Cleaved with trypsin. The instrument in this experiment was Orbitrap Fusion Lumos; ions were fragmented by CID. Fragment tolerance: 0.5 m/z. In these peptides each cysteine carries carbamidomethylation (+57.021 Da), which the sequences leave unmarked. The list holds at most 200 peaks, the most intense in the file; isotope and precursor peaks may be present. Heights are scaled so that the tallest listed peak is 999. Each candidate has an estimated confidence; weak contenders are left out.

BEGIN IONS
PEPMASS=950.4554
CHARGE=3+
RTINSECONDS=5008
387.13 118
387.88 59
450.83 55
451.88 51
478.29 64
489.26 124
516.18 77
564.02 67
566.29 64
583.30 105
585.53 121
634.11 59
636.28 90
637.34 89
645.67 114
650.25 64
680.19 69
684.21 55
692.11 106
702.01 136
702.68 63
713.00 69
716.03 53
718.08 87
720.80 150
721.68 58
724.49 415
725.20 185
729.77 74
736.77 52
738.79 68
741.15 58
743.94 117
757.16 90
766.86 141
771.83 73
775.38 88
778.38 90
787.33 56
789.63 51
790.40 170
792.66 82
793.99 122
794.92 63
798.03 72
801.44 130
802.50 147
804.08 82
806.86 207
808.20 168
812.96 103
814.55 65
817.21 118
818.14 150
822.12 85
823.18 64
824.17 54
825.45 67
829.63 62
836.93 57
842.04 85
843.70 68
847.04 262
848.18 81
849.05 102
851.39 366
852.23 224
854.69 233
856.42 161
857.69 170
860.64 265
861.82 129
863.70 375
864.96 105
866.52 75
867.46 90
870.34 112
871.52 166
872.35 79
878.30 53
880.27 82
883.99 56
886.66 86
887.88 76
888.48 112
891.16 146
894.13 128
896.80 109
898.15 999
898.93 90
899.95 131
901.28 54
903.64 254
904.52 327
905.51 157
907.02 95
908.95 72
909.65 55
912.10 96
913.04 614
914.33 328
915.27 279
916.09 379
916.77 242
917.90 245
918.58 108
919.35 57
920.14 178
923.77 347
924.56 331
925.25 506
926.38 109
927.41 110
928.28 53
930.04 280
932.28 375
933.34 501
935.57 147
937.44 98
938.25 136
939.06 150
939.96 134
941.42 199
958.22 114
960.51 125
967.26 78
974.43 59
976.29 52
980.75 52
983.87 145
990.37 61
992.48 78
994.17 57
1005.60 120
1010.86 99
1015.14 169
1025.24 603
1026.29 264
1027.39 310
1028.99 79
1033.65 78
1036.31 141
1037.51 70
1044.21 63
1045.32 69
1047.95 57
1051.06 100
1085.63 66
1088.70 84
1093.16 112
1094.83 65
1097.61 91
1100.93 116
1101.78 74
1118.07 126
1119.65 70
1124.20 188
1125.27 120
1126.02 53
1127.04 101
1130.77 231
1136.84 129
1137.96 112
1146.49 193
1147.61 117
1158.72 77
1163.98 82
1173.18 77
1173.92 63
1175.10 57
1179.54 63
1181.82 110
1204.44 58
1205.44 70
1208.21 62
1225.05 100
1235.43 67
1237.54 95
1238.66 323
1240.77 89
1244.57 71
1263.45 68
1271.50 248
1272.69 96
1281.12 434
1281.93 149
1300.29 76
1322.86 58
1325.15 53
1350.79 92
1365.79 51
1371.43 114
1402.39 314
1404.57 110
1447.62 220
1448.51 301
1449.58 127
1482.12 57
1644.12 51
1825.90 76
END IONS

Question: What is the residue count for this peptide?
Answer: It contains 24 residues.

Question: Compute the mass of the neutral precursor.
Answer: M = (m/z − 1.00728) × 3 = 2848.344 Da.

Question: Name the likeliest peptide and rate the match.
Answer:
  ASTERELEQLNMPLLVCSECLSNR [high, 99%]

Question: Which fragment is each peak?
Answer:
898.15 b8-H2O or y22+++
913.04 b16++
1025.24 y8
1281.12 b22++
724.49 y12++
916.09 b8
863.70 b15++
1402.39 b12
1027.39 b18-H2O++ or b9-NH3
847.04 y14++ or y7-H2O
1271.50 b11
1447.62 y12
806.86 b14++
1124.20 y9
1036.31 b18++
489.26 y4
1125.27 y9 isotope
1100.93 b19++
1272.69 b11 isotope
1237.54 b21++ or y10
636.28 b11++
967.26 y16++
1044.21 b9
787.33 b7
789.63 y13++